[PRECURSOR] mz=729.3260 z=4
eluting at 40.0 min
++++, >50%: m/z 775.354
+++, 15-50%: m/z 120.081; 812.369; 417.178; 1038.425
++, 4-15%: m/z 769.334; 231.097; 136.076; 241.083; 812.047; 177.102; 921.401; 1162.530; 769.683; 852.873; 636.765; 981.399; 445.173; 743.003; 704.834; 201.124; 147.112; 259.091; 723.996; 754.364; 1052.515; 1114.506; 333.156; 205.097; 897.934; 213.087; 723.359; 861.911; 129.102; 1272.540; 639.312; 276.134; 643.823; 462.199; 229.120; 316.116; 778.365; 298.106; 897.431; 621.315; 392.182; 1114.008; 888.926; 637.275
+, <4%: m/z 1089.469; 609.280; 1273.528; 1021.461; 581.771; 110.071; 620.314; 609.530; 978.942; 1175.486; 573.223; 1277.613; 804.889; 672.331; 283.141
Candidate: EEGFQPGGASLHSIMTPHGPDGEC[Carbamidomethyl]FEK 99%
Formula: C125H184N34O43S2 | Explained intensity: 66% | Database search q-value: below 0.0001 | Neutral mass: 2913.275 Da
Fragment ions: 110.071 (Imm-H); 120.081 (Imm-F); 129.102 (y1-H2O); 147.112 (y1); 177.102 (int. GF-CO); 201.124 (int. SL); 205.097 (int. GF); 213.087 (int. PD); 231.097 (a2); 241.083 (b2-H2O); 259.091 (b2); 276.134 (int. FQ); 283.141 (int. QPG); 298.106 (b3-H2O); 316.116 (b3); 333.156 (int. GFQ); 445.173 (b4-H2O); 462.199 (int. EGFQ); 573.223 (b5-H2O); 636.765 (y11++); 723.996 (y20+++); 743.003 (y21+++); 769.334 (y6); 775.354 (y22+++); 852.873 (y15++); 921.401 (y16++); 981.399 (y8); 1021.461 (y18++); 1038.425 (y9); 1114.008 (y21++); 1114.506 (y21++ M+1); 1162.530 (y22++); 1175.486 (y10); 1272.540 (y11)

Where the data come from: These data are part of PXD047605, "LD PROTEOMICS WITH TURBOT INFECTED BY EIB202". The sample comes from Scophthalmus maximus. Recorded for this sample: material: liver lipid droplets; time: 48 hours post-injection; treatment: PBS injection (control). Cleavage enzyme: trypsin. Acquired on Q Exactive HF with HCD.